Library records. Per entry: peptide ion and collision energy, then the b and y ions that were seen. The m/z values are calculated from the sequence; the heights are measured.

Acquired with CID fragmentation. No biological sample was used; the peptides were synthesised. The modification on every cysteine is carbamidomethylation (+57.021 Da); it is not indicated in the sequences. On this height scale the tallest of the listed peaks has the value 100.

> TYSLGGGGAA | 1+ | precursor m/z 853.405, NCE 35
332.156[2] y5
389.178[20] y6
465.234[7] b4
502.262[27] y7
522.256[5] b5
579.277[5] b6
589.294[61] y8
636.299[11] b7
693.320[18] b8
764.357[100] b9

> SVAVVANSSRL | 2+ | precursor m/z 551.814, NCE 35
187.108[7] b2
258.145[10] b3
288.203[17] y2
357.213[23] b4
375.235[13] y3
456.282[23] b5
458.764[13] y9^2+
462.267[10] y4
486.267[100] b10^2+
527.319[13] b6
576.310[23] y5
641.362[3] b7
647.347[40] y6
728.394[13] b8
746.416[43] y7
815.426[10] b9
845.484[10] y8
916.521[13] y9
971.527[20] b10

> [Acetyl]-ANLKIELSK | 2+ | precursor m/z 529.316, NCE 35
228.098[42] b2
234.145[21] y2
235.142[1] b4^2+
341.182[21] b3
347.229[35] y3
356.205[3] b6^2+
359.229[3] y6^2+
415.771[17] y7^2+
456.263[2] b8^2+
469.277[5] b4
472.792[62] y8^2+
476.271[29] y4
582.361[17] b5
589.356[94] y5
711.404[38] b6
717.451[100] y6
824.488[13] b7
830.535[24] y7
911.520[7] b8
944.578[7] y8

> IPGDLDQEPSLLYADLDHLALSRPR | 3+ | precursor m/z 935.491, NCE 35
383.193[9] b4
475.288[31] y8^2+
496.277[2] b5
515.305[2] y4
532.802[2] y9^2+
589.344[15] y10^2+
611.304[7] b6
628.389[4] y5
646.857[4] y11^2+
682.376[7] y12^2+
699.426[6] y6
739.362[4] b7
763.907[6] y13^2+
812.510[7] y7
820.449[7] y14^2+
868.405[11] b8
876.991[4] y15^2+
920.507[9] y16^2+
949.569[19] y8
969.034[100] y17^2+
996.981[4] b18^2+
1033.555[24] y18^2+
1052.490[2] b10
1053.523[4] b19^2+
1064.596[4] y9
1089.042[31] b20^2+
1097.584[48] y19^2+
1145.584[6] b21^2+
1155.098[50] y20^2+
1165.573[6] b11
1177.680[7] y10
1211.640[31] y21^2+
1267.150[6] b23^2+
1269.153[13] y22^2+
1278.658[2] b12
1297.664[48] y23^2+
1315.677[4] b24^2+
1346.190[7] y24^2+
1627.785[4] b15
1855.896[6] b17

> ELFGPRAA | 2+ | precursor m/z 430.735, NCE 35
161.092[10] y2
207.627[77] y4^2+
236.137[8] y5^2+
243.134[21] b2
309.672[75] y6^2+
317.193[3] y3
350.692[8] b6^2+
366.214[2] y7^2+
386.211[63] b7^2+
390.202[11] b3
414.246[60] y4
447.224[3] b4
471.267[100] y5
618.336[48] y6
700.378[2] b6
731.420[1] y7
771.415[5] b7

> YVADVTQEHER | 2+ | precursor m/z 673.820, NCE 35
263.139[15] b2
304.162[7] y2
334.176[4] b3
400.188[4] y6^2+
441.220[17] y3
449.203[29] b4
507.236[17] y8^2+
542.755[100] y9^2+
548.271[9] b5
570.263[17] y4
592.289[13] y10^2+
649.319[4] b6
698.322[18] y5
777.378[3] b7
799.369[63] y6
898.438[29] y7
906.420[2] b8
1013.465[20] y8
1043.479[7] b9
1084.502[39] y9
1172.522[8] b10